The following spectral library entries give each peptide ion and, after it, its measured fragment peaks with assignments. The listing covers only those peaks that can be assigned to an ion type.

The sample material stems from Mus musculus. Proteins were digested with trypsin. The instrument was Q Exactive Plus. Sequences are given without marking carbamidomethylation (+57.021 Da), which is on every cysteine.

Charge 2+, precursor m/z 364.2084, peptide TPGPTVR
• 70.066 (999) "imm P"
• 72.081 (518) "imm V"
• 74.061 (185) "a1"
• 112.087 (69) "imm R-NH3"
• 158.092 (54) "y1-NH3"
• 171.113 (162) "a2"
• 175.119 (389) "y1"
• 199.108 (96) "b2"
• 236.648 (82) "y4^2"
• 313.685 (312) "y6^2"
• 472.286 (205) "y4"
• 529.309 (476) "y5"
• 626.362 (71) "y6"
Assignment confidence: 90%

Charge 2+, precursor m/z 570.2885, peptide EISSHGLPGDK
• 84.045 (199) "imm E-H2O"
• 84.081 (345) "imm K-NH3"
• 86.097 (999) "imm L/I"
• 102.055 (172) "a1"
• 110.071 (288) "imm H"
• 129.102 (443) "y1-H2O"
• 130.086 (190) "y1-NH3"
• 143.118 (56) "int. GL-CO"
• 147.112 (342) "y1"
• 171.113 (115) "int. GL"
• 215.139 (581) "a2"
• 225.123 (58) "b2-H2O"
• 243.133 (149) "b2"
• 262.139 (77) "y2"
• 270.107 (94) "int. PGD"
• 319.161 (65) "y3"
• 362.191 (65) "y7^2"
• 398.203 (58) "y4-H2O"
• 416.213 (533) "y4"
• 449.224 (106) "y9^2"
• 536.242 (89) "b5-H2O"
• 561.279 (92) "parent-H2O^2"
• 586.318 (191) "y6"
• 593.265 (97) "b6-H2O"
• 706.347 (126) "b7-H2O"
• 723.373 (75) "y7"
• 724.367 (109) "b7"
• 810.401 (59) "y8"
• 897.439 (209) "y9"
Assignment confidence: 99%

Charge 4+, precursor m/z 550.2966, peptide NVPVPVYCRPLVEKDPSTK
• 186.124 (999) "a2"
• 214.118 (158) "b2"
• 248.160 (89) "y2"
• 335.193 (54) "y3"
• 414.237 (79) "y4-H2O"
• 432.245 (906) "y4"
• 490.263 (115) "b5-NH3"
• 547.274 (70) "y5"
• 596.982 (144) "y15^3"
• 676.323 (43) "int. PVYCR"
• 715.374 (45) "y12^2"
• 796.908 (266) "y13^2"
• 846.441 (97) "y14^2"
• 885.968 (39) "y15-H2O^2"
• 886.464 (71) "y15-H2O^2 M+1"
• 894.969 (522) "y15^2"
Assignment confidence: 99%